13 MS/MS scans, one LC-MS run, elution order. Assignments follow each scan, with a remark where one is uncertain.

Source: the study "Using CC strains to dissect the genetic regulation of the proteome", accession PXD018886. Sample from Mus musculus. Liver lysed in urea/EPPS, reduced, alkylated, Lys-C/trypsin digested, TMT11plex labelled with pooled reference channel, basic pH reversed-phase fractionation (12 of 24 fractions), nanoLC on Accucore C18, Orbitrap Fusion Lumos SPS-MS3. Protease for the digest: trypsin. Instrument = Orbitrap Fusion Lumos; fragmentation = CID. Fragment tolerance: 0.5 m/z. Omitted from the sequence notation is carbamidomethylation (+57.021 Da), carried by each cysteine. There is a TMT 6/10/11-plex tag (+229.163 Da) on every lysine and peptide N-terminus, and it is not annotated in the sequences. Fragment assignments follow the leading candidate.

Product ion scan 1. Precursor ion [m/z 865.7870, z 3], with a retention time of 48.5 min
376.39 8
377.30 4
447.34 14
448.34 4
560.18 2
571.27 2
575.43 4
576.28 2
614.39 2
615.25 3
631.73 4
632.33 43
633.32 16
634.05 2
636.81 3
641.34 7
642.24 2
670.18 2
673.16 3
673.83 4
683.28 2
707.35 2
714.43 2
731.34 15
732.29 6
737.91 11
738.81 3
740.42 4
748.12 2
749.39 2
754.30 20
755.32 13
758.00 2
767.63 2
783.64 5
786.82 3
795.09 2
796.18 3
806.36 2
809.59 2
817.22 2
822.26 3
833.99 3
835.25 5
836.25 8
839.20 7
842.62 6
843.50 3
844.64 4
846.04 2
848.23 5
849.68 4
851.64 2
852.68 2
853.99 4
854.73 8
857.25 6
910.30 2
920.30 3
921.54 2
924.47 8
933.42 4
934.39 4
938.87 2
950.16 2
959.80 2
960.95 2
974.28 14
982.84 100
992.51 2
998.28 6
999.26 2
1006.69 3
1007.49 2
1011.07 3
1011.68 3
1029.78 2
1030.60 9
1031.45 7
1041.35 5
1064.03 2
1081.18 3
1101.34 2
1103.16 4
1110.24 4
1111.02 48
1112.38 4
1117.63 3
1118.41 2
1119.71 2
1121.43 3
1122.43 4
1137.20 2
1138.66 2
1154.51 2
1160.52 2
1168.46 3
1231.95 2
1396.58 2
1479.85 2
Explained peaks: 376.39 y1+ +K; 447.34 y2+ +A; 575.43 y3+ +Q; 632.33 y4+ +G; 731.34 y5+ +V; 1006.69 y7+ +FQ; 641.34 b4+; 754.30 b5+ +I; 1030.60 b7+ +IY; 1117.63 b8+ +S; 737.91 b11++ +NNE; 982.84 b15++; 1111.02 b18++ +GQA; 614.39 y4-H2O+; 448.34 y2+ isotope; 576.28 y3+ isotope; 633.32 y4+ isotope; 642.24 b4+ isotope; 732.29 y5+ isotope; 755.32 b5+ isotope; 1031.45 b7+ isotope
Hits:
1) PENAIIYSNNEDFQVGQAK, probability 0.99
Modifications: only the fixed ones
Formula: C109[13C]8H181N27[15N]2O37
Monoisotopic mass: 2594.3382 Da
Bonds covered: 11 of 18
Species: Mus musculus
Residues the ladder does not order: P1-A4, I6-Y7, N9-E11, F13-Q14

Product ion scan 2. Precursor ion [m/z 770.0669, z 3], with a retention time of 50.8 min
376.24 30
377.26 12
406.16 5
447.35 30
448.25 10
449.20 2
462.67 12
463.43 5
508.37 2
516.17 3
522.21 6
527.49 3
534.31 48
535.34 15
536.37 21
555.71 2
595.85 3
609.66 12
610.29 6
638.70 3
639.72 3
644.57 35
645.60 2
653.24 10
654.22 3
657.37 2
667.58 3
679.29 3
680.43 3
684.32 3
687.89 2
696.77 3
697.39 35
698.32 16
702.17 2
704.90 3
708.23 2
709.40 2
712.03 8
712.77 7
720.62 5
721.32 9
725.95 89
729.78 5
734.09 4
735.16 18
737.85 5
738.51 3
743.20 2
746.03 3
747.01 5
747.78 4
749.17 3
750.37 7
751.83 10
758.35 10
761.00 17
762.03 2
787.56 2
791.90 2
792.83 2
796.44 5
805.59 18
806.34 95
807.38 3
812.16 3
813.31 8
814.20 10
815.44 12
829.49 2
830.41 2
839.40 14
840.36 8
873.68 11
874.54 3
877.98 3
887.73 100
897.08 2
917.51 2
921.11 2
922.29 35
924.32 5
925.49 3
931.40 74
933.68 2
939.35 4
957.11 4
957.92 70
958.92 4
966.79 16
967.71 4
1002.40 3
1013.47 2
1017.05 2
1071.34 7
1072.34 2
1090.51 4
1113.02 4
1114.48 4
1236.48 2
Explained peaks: 376.24 y1+ +K; 447.35 y2+ +A; 534.31 y3+ +S; 697.39 y4+ +Y; 839.40 y6+ +AA; 462.67 b7++; 653.24 b10++ +FFS; 735.16 b11++ +Y; 887.73 b14++ +AAY; 931.40 b15++ +S; 966.79 b16++ +A; 750.37 y5-H2O+; 725.95 b11-H2O++; 536.37 b8++ or y8-H2O++; 609.66 b9++ or y9-H2O++; 806.34 y12++ or b13++; 957.92 b16-H2O++ or b16-NH3++; 448.25 y2+ isotope; 535.34 y3+ isotope; 698.32 y4+ isotope; 840.36 y6+ isotope
Hits:
1) GGHSQDLFFSYAAYSAK as its M+1 isotope, probability 0.99
Modifications: only the fixed ones
Formula: C101[13C]8H157N23[15N]2O30
Monoisotopic mass: 2306.1737 Da
Bonds covered: 7 of 16
Species: Mus musculus
Residues the ladder does not order: G1-L7, F8-S10

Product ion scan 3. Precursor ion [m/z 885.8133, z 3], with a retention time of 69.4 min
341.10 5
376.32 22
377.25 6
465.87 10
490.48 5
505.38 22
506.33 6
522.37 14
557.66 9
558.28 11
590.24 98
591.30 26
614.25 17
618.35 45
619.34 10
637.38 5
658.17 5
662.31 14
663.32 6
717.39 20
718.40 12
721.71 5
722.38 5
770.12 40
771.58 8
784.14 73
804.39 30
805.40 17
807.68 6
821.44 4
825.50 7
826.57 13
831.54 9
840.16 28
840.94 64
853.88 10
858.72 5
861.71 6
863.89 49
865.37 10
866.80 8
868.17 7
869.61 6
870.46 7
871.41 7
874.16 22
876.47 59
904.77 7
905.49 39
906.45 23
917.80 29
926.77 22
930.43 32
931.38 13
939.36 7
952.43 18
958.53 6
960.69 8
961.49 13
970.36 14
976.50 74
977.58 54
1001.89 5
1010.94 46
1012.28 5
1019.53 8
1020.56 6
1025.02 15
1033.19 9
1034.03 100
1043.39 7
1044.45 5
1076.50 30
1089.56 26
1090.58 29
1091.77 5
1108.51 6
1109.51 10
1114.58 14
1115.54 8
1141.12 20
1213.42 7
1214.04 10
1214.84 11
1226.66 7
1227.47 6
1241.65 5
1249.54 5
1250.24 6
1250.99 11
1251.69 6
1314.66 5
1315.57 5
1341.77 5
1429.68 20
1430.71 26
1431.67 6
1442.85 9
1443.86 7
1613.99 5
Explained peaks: 376.32 y1+ +K; 505.38 y2+ +E; 618.35 y3+ +L; 717.39 y4+ +V; 804.39 y5+ +S; 905.49 y6+ +T; 976.50 y7+ +A; 1089.56 y8+ +L; 1226.66 y9+ +H; 1341.77 y10+ +D; 1442.85 y11+ +T; 771.58 y12++ +V; 863.89 y14++ +LA; 1034.03 y17++ +PQD; 590.24 b4+; 930.43 b7+ +PQD; 465.87 b7++; 1043.39 b8+ +L; 522.37 b8++; 1114.58 b9+ +A; 1314.66 b11+ +VT; 1429.68 b12+ +D; 784.14 b13++ +H; 926.77 b16++ +LAT; 970.36 b17++ +S; 1019.53 b18++ +V; 1076.50 b19++ +L; 958.53 y7-H2O+; 662.31 y10-H2O++; 831.54 b14-H2O++; 614.25 y15+++ or y9++; 1010.94 b18-H2O++ or b18-NH3++; 1025.02 y17-NH3++ or y17-H2O++; 377.25 y1+ isotope; 506.33 y2+ isotope; 591.30 b4+ isotope; 619.34 y3+ isotope; 718.40 y4+ isotope; 805.40 y5+ isotope; 906.45 y6+ isotope; 931.38 b7+ isotope; 977.58 y7+ isotope; 1044.45 b8+ isotope; 1115.54 b9+ isotope; 1227.47 y9+ isotope; 1443.86 y11+ isotope
Hits:
1) TSGDPQDLAVTDHLATSVLEK, probability 0.99
Modifications: only the fixed ones
Formula: C109[13C]8H193N27[15N]2O40
Monoisotopic mass: 2654.4169 Da
Bonds covered: 15 of 20
Species: Mus musculus
Residues the ladder does not order: T1-D4, P5-D7

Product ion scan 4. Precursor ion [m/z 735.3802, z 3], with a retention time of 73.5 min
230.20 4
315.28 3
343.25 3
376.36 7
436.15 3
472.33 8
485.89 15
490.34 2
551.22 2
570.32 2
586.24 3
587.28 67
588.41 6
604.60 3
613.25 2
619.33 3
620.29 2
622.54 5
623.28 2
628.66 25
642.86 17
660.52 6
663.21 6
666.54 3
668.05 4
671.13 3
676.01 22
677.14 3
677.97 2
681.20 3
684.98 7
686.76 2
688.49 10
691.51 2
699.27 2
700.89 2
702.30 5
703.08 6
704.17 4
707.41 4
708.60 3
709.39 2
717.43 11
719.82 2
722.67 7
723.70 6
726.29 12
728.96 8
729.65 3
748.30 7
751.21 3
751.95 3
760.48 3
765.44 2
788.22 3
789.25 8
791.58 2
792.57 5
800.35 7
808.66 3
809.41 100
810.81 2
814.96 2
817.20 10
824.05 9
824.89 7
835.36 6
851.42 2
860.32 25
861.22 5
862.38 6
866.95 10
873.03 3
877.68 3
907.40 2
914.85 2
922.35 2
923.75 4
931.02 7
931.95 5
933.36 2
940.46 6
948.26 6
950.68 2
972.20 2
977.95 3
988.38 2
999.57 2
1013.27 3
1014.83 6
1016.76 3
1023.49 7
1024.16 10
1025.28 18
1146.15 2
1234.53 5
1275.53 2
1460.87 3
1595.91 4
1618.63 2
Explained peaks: 376.36 y1+ +K; 490.34 y2+ +N; 587.28 y3+ +P; 728.96 y11++; 866.95 y13++ +FE; 343.25 b1+ +I; 619.33 b3+ +EF; 748.30 b4+ +E; 933.36 b6+ +GQ; 628.66 b9++ +SVD(+21.98); 809.41 b12++ +FVD; 315.28 a1+; 472.33 b2+ or y2-H2O+; 588.41 y3+ isotope
Hits:
1) IEFEGQSVDFVDPNK with a sodium ion in place of a proton (+21.982 Da) (unlocalised), probability 0.90
Species: Mus musculus

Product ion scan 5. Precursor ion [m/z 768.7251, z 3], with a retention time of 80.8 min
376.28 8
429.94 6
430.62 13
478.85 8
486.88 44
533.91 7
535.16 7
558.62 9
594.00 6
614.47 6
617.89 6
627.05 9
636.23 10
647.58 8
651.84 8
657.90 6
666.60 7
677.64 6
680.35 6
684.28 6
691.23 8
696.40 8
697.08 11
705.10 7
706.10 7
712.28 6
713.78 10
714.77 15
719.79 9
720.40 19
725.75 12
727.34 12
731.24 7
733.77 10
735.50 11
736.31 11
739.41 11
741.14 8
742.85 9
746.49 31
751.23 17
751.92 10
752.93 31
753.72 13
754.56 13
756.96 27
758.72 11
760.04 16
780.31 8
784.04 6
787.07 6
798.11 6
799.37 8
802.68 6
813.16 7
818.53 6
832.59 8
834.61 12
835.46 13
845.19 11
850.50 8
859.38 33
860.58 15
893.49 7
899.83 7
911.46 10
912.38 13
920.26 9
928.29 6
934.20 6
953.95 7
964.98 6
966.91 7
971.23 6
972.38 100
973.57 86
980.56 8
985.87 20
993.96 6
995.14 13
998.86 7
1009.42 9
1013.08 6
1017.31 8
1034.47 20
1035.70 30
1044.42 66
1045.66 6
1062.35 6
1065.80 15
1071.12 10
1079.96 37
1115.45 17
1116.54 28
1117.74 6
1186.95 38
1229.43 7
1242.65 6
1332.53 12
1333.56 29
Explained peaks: 535.16 y5+; 636.23 y6+ +T; 735.50 y7+ +V; 850.50 y8+ +D; 1034.47 y10+ +PS; 1332.53 y13+ +PSN; 746.49 b5+; 859.38 b6+ +L; 972.38 b7+ +L; 486.88 b7++; 684.28 b11++; 1044.42 b18++; 1079.96 b19++ +A
Hits:
1) DSNTVLLPSNPSDVTSMVAQ, probability 0.90
Modifications: only the fixed ones
Formula: C94[13C]4H163N24[15N]O36S
Monoisotopic mass: 2303.1518 Da
Bonds covered: 11 of 19
Species: Mus musculus
Residues the ladder does not order: D1-V5, P8-N10, S16-V18

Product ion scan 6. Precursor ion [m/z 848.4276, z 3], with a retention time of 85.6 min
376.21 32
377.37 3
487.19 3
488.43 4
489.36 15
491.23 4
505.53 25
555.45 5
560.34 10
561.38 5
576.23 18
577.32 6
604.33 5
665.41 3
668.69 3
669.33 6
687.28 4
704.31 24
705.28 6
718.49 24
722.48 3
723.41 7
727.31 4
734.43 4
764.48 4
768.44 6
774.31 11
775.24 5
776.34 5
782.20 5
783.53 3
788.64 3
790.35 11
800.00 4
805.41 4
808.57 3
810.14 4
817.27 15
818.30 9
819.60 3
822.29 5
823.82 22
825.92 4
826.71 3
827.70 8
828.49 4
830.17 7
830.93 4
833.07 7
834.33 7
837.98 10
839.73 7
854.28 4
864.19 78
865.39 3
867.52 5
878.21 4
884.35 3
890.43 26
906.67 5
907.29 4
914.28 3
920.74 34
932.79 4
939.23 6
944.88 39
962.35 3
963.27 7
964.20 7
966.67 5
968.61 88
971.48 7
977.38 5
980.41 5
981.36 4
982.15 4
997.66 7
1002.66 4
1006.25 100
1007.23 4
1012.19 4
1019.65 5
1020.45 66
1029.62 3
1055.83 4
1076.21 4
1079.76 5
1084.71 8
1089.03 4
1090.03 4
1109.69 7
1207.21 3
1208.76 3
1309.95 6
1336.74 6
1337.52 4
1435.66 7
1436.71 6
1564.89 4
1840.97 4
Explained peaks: 376.21 y1+ +K; 576.23 y3+ +AE; 704.31 y4+ +Q; 817.27 y5+ +I; 980.41 y6+ +Y; 1336.74 y9+ +EVQ; 834.33 b5+; 1435.66 b10+; 718.49 b10++; 864.19 b12++ +QY; 920.74 b13++ +I; 1020.45 b15++ +QA; 487.19 y2-H2O+; 687.28 y4-NH3+; 377.37 y1+ isotope; 577.32 y3+ isotope; 705.28 y4+ isotope; 818.30 y5+ isotope; 981.36 y6+ isotope; 1436.71 b10+ isotope
Hits:
1) MSSWLEDEEVQYIQAEK, probability 0.90
Modifications: only the fixed ones
Formula: C107[13C]8H177N23[15N]2O37S
Monoisotopic mass: 2542.2667 Da
Bonds covered: 9 of 16
Species: Mus musculus
Residues the ladder does not order: M1-L5, E6-E8, E9-V10

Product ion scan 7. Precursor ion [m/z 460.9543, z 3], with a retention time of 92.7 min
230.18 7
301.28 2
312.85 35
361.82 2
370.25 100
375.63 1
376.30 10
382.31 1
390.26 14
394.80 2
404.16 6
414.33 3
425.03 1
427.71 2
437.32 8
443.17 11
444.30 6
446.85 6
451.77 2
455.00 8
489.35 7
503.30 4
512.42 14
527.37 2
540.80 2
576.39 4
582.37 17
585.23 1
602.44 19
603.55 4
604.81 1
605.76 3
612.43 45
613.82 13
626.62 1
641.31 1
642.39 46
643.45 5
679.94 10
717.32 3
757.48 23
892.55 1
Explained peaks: 376.30 y1+ +K; 489.35 y2+ +L; 602.44 y3+ +L; 370.25 y4++ +D(+21.98); 427.71 y5++ +D; 301.28 b1+ +A; 414.33 b2+ +I; 527.37 b3+ +L; 642.39 b4+ +D; 390.26 b5++ +D(+21.98); 892.55 b6+ +L; 446.85 b6++; 503.30 b7++ +L; 312.85 b4-H2O++; 455.00 parent-H2O+++; 603.55 y3+ isotope; 643.45 b4+ isotope
Hits:
1) AILDDLLK + a sodium ion in place of a proton (+21.982 Da) (site open), probability 0.90
Species: Mus musculus

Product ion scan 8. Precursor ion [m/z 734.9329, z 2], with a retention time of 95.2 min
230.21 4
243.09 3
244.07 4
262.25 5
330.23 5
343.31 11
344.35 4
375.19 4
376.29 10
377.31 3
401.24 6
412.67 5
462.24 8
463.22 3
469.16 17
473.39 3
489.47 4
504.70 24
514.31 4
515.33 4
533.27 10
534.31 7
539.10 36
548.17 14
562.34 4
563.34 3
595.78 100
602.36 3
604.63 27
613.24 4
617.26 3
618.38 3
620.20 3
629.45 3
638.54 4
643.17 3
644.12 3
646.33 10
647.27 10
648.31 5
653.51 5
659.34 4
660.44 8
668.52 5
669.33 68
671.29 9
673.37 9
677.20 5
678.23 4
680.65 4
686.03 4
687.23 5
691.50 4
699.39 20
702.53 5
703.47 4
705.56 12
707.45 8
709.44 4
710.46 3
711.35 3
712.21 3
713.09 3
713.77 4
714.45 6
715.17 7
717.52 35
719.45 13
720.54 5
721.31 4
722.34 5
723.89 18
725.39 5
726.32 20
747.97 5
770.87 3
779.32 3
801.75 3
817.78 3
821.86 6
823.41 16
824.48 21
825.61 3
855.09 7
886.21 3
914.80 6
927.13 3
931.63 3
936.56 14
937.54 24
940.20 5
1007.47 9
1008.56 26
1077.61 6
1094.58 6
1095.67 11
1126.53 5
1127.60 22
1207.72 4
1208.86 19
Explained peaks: 262.25 y2+ +EN; 375.19 y3+ +L; 462.24 y4+ +S; 533.27 y5+ +A; 646.33 y6+ +I; 1126.53 y11+; 343.31 b1+ +L; 823.41 b6+; 936.56 b7+ +I; 1007.47 b8+ +A; 1094.58 b9+ +S; 1207.72 b10+ +L; 244.07 y2-H2O+; 707.45 b5-NH3+; 1077.61 b9-NH3+; 463.22 y4+ isotope
Hits:
1) LPNGLVIASLEN, probability 0.75
2) another sequence or form, probability 0.25

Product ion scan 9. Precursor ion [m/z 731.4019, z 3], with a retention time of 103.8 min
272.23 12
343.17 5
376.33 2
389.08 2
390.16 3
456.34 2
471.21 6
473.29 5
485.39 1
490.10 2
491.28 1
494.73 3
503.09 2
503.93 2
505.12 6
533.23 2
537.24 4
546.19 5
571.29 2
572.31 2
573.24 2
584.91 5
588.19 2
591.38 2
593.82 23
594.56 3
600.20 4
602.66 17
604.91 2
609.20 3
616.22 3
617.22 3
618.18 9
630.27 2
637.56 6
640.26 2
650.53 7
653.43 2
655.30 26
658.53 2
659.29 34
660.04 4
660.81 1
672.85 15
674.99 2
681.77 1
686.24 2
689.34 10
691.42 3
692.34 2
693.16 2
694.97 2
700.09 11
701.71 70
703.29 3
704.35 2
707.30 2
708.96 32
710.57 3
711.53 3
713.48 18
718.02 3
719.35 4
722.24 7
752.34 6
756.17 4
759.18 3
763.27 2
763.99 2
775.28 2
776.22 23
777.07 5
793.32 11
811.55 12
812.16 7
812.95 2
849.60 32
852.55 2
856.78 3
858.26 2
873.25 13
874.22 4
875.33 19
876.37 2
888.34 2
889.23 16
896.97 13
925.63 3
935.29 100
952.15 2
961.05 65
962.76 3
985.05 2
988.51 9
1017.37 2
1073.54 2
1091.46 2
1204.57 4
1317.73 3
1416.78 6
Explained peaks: 272.23 y2+ +PR; 343.17 y3+ +A; 471.21 y4+ +Q; 689.34 y5+ +W(+31.99); 776.22 y6+ +S; 875.33 y7+ +V; 988.51 y8+ +L; 494.73 y8++; 793.32 b5+; 1204.57 b9+; 602.66 b9++; 1317.73 b10+ +L; 659.29 b10++; 1416.78 b11+ +V; 708.96 b11++; 752.34 b12++ +S; 925.63 b14++ +W(+31.99)Q; 961.05 b15++ +A; 1073.54 b8-H2O+; 593.82 b9-H2O++; 700.09 b11-H2O++ or y12++; 777.07 y6+ isotope; 876.37 y7+ isotope
Hits:
1) FLTTTPNSLLVSW(+31.99)QAPR, probability 0.40
2) another sequence or form, probability 0.60

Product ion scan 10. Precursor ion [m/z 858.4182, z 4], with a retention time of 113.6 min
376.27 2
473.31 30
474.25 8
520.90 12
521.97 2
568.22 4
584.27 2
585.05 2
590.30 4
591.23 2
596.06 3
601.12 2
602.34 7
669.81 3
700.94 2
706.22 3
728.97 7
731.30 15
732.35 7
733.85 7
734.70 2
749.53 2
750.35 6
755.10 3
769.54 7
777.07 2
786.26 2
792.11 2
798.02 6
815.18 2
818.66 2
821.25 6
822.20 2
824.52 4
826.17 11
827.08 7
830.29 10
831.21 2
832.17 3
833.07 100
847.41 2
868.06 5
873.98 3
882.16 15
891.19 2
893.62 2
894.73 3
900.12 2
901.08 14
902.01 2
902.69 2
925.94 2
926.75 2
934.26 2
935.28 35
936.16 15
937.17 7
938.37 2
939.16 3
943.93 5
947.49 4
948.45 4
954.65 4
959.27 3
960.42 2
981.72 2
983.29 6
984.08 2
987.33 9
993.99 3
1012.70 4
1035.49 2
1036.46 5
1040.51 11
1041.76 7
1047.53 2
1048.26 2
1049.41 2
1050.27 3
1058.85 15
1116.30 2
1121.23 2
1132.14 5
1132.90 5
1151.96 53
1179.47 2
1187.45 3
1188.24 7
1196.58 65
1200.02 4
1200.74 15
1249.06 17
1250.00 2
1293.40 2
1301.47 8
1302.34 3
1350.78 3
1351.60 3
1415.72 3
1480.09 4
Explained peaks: no assignments
Hits: no confident match

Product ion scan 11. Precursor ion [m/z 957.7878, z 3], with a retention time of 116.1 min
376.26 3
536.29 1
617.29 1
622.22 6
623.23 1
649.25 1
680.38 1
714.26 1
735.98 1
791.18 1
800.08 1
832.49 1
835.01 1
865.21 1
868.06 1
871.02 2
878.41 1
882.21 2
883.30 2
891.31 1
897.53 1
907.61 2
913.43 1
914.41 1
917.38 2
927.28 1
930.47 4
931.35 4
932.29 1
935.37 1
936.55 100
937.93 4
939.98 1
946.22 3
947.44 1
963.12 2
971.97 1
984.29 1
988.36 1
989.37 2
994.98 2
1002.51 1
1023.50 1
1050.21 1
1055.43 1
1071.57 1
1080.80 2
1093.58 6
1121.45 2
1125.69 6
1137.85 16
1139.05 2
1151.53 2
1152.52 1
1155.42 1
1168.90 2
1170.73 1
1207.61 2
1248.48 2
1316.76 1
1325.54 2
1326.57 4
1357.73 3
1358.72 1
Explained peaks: 376.26 y1+ +K; 946.22 y13++; 1125.69 y17++; 622.22 b4+; 882.21 b14++; 917.38 b15++ +A; 623.23 b4+ isotope
Hits:
1) GYGDSSSPPEIEEYAM(+15.99)ELLCK + a sodium ion in place of a proton (+21.982 Da) (site open), probability 0.40
2) another sequence or form, probability 0.60

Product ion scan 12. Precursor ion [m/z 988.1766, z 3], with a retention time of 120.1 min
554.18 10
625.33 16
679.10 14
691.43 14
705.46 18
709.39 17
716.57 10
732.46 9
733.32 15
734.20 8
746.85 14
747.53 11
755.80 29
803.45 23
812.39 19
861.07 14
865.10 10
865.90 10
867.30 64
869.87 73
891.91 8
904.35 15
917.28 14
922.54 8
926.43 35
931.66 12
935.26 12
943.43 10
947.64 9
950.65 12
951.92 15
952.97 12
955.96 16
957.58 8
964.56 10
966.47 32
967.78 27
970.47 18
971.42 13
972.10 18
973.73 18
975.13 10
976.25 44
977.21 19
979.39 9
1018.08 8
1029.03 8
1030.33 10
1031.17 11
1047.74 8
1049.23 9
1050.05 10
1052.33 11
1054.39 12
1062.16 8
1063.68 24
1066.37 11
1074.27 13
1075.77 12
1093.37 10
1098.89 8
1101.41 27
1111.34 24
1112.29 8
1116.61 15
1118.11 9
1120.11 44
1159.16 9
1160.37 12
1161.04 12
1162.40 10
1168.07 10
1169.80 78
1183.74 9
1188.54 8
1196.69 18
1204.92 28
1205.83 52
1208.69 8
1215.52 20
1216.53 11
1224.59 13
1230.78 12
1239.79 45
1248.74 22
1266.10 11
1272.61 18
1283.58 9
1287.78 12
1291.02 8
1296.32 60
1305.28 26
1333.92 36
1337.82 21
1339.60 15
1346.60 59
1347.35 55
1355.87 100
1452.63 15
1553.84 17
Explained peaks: 554.18 y5+; 625.33 y6+ +A; 1111.34 y10+; 1224.59 y11+ +L; 1339.60 y12+ +D; 1452.63 y13+ +L; 931.66 y17++; 1159.16 y22++; 733.32 b5+; 917.28 b7+ +PS; 1030.33 b8+ +L; 1101.41 b9+ +A; 1215.52 b10+ +N; 1272.61 b11+ +G; 755.80 b13++ +HT; 869.87 b15++ +LD; 926.43 b16++ +L; 1063.68 b18++ +NC; 1120.11 b19++ +L; 1169.80 b20++ +V; 1204.92 b21++ +A; 1248.74 b22++ +S; 1305.28 b23++ +L; 1355.87 b24++ +T; 979.39 y9-H2O+; 1093.37 y10-H2O+; 1296.32 b23-H2O++; 1346.60 b24-H2O++; 812.39 b14++ or b6-H2O+; 734.20 b5+ isotope; 1112.29 y10+ isotope; 1216.53 b10+ isotope
Hits:
1) IESSSPSLANGHTLDLNCLVASLTPH, probability 0.99
Modifications: only the fixed ones
Formula: C124[13C]4H209N34[15N]O43S
Monoisotopic mass: 2961.5069 Da
Bonds covered: 18 of 25
Species: Mus musculus
Residues the ladder does not order: I1-S4, P6-S7, H12-T13, N17-C18, P25-H26

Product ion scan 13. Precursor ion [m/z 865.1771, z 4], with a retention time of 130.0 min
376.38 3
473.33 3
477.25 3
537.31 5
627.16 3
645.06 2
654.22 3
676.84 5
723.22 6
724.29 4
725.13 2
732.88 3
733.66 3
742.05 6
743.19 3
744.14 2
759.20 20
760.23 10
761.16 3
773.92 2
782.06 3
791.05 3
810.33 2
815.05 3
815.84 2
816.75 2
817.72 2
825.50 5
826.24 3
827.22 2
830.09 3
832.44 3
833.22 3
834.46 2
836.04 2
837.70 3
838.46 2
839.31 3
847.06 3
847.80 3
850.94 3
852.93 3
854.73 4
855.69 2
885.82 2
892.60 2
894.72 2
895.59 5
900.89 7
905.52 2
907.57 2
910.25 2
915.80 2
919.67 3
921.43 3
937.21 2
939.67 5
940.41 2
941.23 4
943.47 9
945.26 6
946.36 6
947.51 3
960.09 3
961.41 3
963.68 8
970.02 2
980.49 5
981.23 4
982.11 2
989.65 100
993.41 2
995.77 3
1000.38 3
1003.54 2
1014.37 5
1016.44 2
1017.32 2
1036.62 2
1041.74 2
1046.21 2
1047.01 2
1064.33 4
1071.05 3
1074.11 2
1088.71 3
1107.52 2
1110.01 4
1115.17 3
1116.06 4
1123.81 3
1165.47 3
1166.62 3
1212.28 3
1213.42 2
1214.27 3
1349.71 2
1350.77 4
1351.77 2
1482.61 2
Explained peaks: 759.20 y7+; 945.26 y8+ +W; 1016.44 y9+ +A; 1165.47 b9+; 760.23 y7+ isotope
Hits:
1) LFATEATSDWLNANNVPATPVAWPSQEGQN, probability 0.90
Modifications: only the fixed ones
Formula: C151[13C]4H230N39[15N]O50
Monoisotopic mass: 3456.6789 Da
Bonds covered: 4 of 29
Species: Mus musculus
Residues the ladder does not order: L1-D9, W10-V21, P24-N30